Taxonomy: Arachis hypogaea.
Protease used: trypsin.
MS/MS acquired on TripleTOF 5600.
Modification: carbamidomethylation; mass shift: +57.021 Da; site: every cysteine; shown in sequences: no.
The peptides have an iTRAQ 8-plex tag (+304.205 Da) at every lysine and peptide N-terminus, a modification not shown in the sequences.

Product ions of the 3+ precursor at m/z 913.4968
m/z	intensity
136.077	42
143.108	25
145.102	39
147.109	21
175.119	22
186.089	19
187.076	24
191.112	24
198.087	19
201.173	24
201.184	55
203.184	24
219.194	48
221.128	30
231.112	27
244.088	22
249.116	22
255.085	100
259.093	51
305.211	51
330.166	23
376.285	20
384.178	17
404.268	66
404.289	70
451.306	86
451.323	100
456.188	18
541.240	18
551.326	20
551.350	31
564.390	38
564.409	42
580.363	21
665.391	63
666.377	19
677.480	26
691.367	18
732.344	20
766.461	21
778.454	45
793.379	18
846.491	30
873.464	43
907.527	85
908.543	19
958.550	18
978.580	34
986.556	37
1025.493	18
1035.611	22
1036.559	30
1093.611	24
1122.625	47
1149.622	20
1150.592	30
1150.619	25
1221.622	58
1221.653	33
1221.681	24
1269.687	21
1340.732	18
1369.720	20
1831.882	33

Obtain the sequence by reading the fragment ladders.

With m/z 913.4968 and charge 3+, the precursor has a neutral mass of 2737.469 Da.

y series, read from the C-terminus, beginning at water plus a proton (19.018):
y1 451.323: +432.305 = K(+304.21)
y2 564.409: +113.086 = L/I
y3 677.480: +113.071 = L/I
y 978.580: +301.100 = tentatively D + W, order unknown
y 1035.611: +57.031 = G
y 1122.625: +87.014 = S
y 1269.687: +147.062 = F
From the last y ion to the intact peptide (MH+): 1468.79 = an unresolved gap

b series, N-terminal end first, starting from the mass of a proton (1.007):
b1 404.289: +403.282 = V with the terminal +304.21
b2 551.350: +147.061 = F
b3 665.391: +114.041 = N
b5 907.527: +242.136 = tentatively E + L/I, order unknown
b6 1036.559: +129.032 = E
b 1150.592: +114.033 = a gap consistent with N, or G + G

b 1150.592 plus y 1269.687 differs from the neutral mass plus two protons by 319.20 = an unresolved gap

So far the sequence reads VFN{242.136}E{114.033}{319.20}FSG{301.100}LLK, with masses in place of the unread parts. Mass does not tell L from I, so L stands for either.

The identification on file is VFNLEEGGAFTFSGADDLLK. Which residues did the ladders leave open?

Gap 242.136 -> LE (242.127)
Gap 114.033 -> GG (114.043)
Gap 319.20 -> AFT (319.153)
Gap 301.100 -> ADD (301.091)
Peptide mass: 2737.442 Da (calculated).

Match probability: 0.99
Ions assigned: 186.089 -> int(GGA) | 305.211 -> whole tag | 376.285 -> a_1 | 404.289 -> b_1 | 451.323 -> y_1 | 551.350 -> b_2 | 564.409 -> y_2 | 665.391 -> b_3 | 677.480 -> y_3 | 907.527 -> b_5 | 978.580 -> y_6 | 1035.611 -> y_7 | 1036.559 -> b_6 | 1122.625 -> y_8 | 1150.592 -> b_8 | 1221.653 -> b_9 | 1269.687 -> y_9 | 1831.882 -> b_15